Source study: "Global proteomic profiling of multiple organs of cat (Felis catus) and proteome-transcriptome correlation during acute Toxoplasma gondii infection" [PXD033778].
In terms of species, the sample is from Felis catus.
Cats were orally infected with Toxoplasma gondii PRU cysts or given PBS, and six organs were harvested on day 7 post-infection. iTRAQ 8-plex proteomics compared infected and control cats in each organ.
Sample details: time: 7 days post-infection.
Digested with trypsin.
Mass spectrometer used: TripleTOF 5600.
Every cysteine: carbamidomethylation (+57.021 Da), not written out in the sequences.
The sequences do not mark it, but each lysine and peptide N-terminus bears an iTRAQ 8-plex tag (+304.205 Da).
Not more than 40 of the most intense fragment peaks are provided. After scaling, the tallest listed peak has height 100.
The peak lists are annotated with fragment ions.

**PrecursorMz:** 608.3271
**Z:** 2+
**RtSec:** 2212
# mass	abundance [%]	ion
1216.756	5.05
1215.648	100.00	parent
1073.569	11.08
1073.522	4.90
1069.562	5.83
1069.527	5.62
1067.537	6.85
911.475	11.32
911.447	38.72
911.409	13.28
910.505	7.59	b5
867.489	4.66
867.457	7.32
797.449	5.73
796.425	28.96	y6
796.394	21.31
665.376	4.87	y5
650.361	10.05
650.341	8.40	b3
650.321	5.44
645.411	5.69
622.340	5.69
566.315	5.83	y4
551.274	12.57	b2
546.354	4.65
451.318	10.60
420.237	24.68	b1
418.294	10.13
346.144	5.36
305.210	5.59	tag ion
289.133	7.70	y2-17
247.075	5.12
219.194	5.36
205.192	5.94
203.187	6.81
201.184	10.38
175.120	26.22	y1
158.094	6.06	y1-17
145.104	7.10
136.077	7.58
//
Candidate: DMVFLMR (confidence 0.99)
PTMs: only the fixed ones; Chemical formula: C47[13C]7H90N13[15N]O13S2; Matched intensity: 49%; Bond coverage: 5 of 6; Protein match: DED domain-containing protein (A0ABI8A105); Location: 133-139; Taxon: Felis catus; Stretches of unproven order: F4-L5